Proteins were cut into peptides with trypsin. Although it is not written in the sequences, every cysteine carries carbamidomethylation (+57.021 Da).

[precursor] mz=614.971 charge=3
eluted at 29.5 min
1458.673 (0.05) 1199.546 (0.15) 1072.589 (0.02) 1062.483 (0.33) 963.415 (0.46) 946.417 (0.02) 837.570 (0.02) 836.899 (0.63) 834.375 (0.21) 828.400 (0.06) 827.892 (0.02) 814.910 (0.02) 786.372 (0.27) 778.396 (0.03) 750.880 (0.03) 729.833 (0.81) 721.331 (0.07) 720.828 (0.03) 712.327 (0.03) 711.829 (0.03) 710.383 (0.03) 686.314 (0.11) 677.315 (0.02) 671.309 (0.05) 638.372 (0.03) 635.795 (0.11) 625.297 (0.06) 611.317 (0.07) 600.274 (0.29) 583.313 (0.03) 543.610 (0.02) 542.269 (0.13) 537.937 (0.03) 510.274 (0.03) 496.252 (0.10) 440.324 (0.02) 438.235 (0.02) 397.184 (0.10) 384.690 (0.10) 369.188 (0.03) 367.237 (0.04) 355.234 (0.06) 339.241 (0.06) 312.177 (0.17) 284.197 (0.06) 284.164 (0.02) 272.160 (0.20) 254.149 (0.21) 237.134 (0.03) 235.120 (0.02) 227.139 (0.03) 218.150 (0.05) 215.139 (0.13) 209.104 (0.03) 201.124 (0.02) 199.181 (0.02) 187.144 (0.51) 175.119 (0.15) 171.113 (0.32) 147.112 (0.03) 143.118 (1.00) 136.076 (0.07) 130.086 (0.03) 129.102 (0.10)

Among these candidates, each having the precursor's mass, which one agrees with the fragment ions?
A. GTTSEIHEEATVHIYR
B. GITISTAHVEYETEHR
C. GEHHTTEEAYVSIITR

It's B: GITISTAHVEYETEHR. b and y ions that find a matching peak: 1 for A, 16 for B and 1 for C.

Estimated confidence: secure, 99%
Fragment annotation: y1 at 175.119, y2 at 312.177, y4 at 542.269, y5 at 671.309, y6 at 834.375, y7 at 963.415, y8 at 1062.483, y9 at 1199.546, y9++ at 600.274, y10++ at 635.795, y11++ at 686.314, y12++ at 729.833, y13++ at 786.372, y14++ at 836.899, b2 at 171.113, b3 at 272.160, y11-H2O++ at 677.315, y12-H2O++ at 720.828, y14-H2O++ at 827.892, b3-H2O at 254.149, b4-H2O at 367.237, a2 at 143.118, IT-CO internal at 187.144, IS internal at 201.124, AH internal at 209.104, IT internal at 215.139, HV internal at 237.134, STAH internal at 397.184, imm Y at 136.076